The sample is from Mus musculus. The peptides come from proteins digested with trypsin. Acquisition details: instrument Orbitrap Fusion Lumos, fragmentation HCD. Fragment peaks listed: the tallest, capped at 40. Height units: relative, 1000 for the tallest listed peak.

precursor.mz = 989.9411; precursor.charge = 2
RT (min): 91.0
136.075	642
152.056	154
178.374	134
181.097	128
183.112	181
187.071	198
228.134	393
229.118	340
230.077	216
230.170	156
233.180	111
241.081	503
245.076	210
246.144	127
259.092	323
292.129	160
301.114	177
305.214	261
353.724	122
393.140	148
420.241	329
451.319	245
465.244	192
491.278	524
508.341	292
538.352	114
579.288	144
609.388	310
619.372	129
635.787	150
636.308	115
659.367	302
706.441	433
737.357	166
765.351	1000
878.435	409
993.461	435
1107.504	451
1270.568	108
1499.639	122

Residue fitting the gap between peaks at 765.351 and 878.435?
The interval measures 113.084 and matches leucine or isoleucine (L/I), residue mass 113.084.

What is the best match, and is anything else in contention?
(tmtpro)-C(cam)NGEIDNYNDAYQV, 99%

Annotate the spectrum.
imm Y = 136.075, y2-H2O = 228.134, y2-NH3 = 229.118, y2 = 246.144, internal-NGE = 301.114, whole tag = 305.214, internal-DNY = 393.140, b1 = 465.244, b2 = 579.288, b3 = 636.308, a4 = 737.357, b4 = 765.351, b5 = 878.435, b6 = 993.461, b7 = 1107.504, b8 = 1270.568, b10 = 1499.639

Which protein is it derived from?
Pancreatic alpha-amylase 2a5 (Amy2a5, P00688), residues 156 to 169 (other genes whose proteins hold it: 2).

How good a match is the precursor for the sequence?
Error -1.1 ppm vs. calculated m/z 989.9422.

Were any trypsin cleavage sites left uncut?
None were missed.